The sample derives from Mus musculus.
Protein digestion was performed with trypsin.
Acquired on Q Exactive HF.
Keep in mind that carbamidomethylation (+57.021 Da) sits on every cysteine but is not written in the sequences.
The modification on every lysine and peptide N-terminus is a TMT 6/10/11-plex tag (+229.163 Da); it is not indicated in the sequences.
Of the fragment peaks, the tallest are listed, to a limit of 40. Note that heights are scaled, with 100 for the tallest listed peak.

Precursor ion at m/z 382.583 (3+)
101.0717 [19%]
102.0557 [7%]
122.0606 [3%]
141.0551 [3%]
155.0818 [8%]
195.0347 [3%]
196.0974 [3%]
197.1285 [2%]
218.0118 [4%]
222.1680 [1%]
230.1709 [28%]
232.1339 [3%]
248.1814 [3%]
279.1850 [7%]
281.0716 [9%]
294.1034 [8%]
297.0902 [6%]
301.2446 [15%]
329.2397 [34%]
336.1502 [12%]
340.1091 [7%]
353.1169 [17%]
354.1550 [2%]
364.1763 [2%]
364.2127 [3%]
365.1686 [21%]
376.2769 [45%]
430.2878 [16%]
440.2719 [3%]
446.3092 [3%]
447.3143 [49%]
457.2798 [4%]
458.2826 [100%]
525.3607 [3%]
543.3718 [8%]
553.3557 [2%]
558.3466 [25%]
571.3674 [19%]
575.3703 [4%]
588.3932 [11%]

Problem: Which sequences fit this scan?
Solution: VELAGAK
Estimated confidence: 0.95

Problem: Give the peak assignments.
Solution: 102.0557 -> imm(E); 230.1709 -> tag ion; 301.2446 -> a1; 329.2397 -> b1; 376.2769 -> y1; 430.2878 -> a2; 440.2719 -> b2-H2O; 447.3143 -> y2; 458.2826 -> b2; 543.3718 -> a3; 553.3557 -> b3-H2O; 558.3466 -> y4-NH3; 571.3674 -> b3; 575.3703 -> y4